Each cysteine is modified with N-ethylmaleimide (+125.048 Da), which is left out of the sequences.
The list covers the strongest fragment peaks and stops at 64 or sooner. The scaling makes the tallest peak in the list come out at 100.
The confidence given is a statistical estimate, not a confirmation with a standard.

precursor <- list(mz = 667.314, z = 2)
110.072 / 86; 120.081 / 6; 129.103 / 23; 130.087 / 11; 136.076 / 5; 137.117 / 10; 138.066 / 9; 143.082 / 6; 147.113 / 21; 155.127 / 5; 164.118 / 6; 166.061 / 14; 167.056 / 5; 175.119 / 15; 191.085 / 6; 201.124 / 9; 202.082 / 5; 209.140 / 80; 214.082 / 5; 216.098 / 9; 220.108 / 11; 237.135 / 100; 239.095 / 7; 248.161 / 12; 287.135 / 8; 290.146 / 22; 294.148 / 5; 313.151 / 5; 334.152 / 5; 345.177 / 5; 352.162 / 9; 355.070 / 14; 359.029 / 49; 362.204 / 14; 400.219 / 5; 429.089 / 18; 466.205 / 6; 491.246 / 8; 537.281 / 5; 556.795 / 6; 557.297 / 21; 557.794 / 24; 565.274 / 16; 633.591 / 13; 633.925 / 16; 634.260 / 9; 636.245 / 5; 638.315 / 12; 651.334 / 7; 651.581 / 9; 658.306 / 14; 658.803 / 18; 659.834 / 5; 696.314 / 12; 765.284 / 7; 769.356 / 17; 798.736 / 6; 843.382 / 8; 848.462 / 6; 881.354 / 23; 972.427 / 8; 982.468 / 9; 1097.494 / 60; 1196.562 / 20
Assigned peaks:
y1 147.113
y2 248.161
y3 362.204
y4 491.246
y5 638.315
y6 769.356
y8 982.468
y9 1097.494
y10 1196.562
b2 237.135
b3 352.162
b4 466.205
b5 565.274
b6 696.314
b7 843.382
b8 972.427
y1-H2O 129.103
y1-NH3 130.087
y3-NH3 345.177
b3-H2O 334.152
a2 209.140
a5 537.281
p-H2O++ 658.306
p-NH3++ 658.803
internal NT 216.098
imm. H 110.072
imm. F 120.081
Leading candidate: HVDNVMFENTK (99%)
Modified residues: none
Theoretical neutral mass: 1332.6132 Da
Share of listed intensity explained: 60%
Backbone bonds with an ion: 10 of 10
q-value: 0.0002
From protein: Nuclear protein localization protein 4 homolog (Npl4, Q9VBP9)
Measured neutral mass: 1332.613 Da
Order not fixed by the main ion series: none

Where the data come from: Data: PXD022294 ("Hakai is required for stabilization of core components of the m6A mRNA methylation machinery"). Sampled organism(s): Drosophila melanogaster. Recorded for this sample: strain: S2R+; material: cells; silac mix: Hakai knockdown (heavy) vs lacZ control knockdown (light), forward. For digestion, trypsin was used. Mass spectrometer: Q Exactive Plus. Fragmentation method: HCD.